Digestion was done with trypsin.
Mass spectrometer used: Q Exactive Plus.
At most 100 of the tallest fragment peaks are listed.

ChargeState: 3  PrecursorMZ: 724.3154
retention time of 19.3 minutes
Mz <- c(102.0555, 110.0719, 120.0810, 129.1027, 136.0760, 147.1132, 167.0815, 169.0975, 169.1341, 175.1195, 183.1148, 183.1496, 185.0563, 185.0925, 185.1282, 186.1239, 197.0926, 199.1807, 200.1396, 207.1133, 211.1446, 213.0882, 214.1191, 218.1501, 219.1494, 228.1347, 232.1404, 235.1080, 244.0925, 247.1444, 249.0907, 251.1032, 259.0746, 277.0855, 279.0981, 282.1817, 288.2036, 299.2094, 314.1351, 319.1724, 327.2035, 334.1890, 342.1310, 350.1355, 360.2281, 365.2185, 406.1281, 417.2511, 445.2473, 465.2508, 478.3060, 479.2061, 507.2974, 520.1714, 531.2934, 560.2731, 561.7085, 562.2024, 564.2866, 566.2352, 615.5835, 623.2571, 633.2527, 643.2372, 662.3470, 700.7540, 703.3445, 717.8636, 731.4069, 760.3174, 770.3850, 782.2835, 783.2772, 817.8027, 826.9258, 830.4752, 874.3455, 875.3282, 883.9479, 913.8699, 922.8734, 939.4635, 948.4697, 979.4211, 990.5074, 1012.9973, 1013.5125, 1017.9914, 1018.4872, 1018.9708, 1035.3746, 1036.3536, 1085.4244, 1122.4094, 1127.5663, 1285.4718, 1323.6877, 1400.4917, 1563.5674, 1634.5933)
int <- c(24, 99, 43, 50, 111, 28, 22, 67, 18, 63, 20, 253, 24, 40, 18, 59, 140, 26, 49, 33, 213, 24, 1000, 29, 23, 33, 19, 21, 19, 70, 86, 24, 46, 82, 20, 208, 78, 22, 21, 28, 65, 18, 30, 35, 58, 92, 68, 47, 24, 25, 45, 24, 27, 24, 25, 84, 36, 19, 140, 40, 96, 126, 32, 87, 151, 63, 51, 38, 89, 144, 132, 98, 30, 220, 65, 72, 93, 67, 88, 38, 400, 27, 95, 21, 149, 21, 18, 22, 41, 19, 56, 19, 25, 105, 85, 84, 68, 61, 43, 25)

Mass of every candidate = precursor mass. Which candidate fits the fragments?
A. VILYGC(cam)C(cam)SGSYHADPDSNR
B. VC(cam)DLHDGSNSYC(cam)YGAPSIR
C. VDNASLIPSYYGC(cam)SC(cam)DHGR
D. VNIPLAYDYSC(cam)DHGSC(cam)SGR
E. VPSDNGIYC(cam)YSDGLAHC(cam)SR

Best fit: D

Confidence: confident
Annotation:
mz,ion
110.0719,immonium H
136.0760,immonium Y
175.1195,y1
183.1496,internal IP-CO
185.1282,internal LA
186.1239,a2
197.0926,b2-NH3
200.1396,internal NI-CO
207.1133,internal AY-CO
211.1446,internal IP
214.1191,b2
228.1347,internal NI
232.1404,y2
235.1080,internal AY
251.1032,internal YS
279.0981,internal YD
282.1817,internal PLA
299.2094,a3
319.1724,y3
327.2035,b3
350.1355,internal AYD
445.2473,internal PLAY
479.2061,y4
560.2731,internal PLAYD
561.7085,y10²⁺
566.2352,y5
615.5835,y16³⁺
623.2571,y6
643.2372,y11²⁺
700.7540,y12²⁺
760.3174,y7
782.2835,y13²⁺
817.8027,y14²⁺
874.3455,y15²⁺
913.8699,y16-H2O²⁺
922.8734,y16²⁺
979.4211,y17²⁺
1035.3746,y9
1122.4094,y10
1285.4718,y11
1400.4917,y12
1563.5674,y13
1634.5933,y14